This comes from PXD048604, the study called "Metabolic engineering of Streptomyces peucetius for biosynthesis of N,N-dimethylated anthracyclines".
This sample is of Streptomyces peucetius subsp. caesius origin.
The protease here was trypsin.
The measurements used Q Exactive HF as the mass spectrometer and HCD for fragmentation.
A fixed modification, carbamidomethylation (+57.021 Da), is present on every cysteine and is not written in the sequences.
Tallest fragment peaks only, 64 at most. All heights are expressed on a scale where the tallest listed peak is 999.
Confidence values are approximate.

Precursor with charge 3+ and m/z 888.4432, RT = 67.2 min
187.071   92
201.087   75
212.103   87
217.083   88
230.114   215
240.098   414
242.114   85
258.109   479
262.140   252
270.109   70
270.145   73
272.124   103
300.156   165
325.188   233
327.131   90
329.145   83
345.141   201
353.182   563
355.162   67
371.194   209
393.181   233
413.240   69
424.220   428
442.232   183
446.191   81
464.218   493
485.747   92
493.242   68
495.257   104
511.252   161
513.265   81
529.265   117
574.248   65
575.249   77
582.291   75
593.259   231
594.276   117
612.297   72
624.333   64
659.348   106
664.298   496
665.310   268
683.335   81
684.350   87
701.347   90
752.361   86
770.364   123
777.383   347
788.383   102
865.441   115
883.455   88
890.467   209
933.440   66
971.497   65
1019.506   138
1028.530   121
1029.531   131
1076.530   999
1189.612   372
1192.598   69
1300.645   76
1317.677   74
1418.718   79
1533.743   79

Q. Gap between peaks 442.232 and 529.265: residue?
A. The separation is 87.033, consistent with serine (S) at residue mass 87.032.

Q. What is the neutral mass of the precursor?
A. It comes to 2662.308 Da, via (m/z − 1.00728) × 3.

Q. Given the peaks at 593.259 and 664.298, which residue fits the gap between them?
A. Peak-to-peak difference 71.039; matches alanine (A), residue mass 71.037.

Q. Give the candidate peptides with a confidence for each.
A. EQIASTASISAADTQIGELIAEAMDK (very strong)

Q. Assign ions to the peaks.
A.
| m/z | ion |
|---|---|
| 1076.530 | y10 |
| 353.182 | b3-H2O |
| 664.298 | y6 |
| 464.218 | y4 |
| 258.109 | b2 |
| 424.220 | b4-H2O |
| 240.098 | b2-H2O |
| 1189.612 | y11 |
| 777.383 | y7 |
| 262.140 | y2 |
| 393.181 | y3 |
| 593.259 | y5 |
| 230.114 | a2 |
| 890.467 | y8 |
| 371.194 | b3 |
| 345.141 | internal-DTQ |
| 442.232 | b4 |
| 300.156 | internal-IGE |
| 511.252 | b5-H2O |
| 1019.506 | y9 |
| 770.364 | b8-H2O |
| 529.265 | b5 |
| 659.348 | y12^2 |
| 272.124 | internal-AEA |
| 788.383 | b8 |
| 187.071 | internal-AD |
| 327.131 | internal-DTQ-H2O |
| 701.347 | b7 |
| 217.083 | internal-DT |
| 883.455 | b9-H2O |
| 683.335 | b7-H2O |
| 1533.743 | y14 |
| 1418.718 | y13 |
| 575.249 | y5-H2O |
| 1300.645 | y12-NH3 |
| 201.087 | internal-AE |
| 1317.677 | y12 |
| 612.297 | b6-H2O |
| 413.240 | internal-IGEL |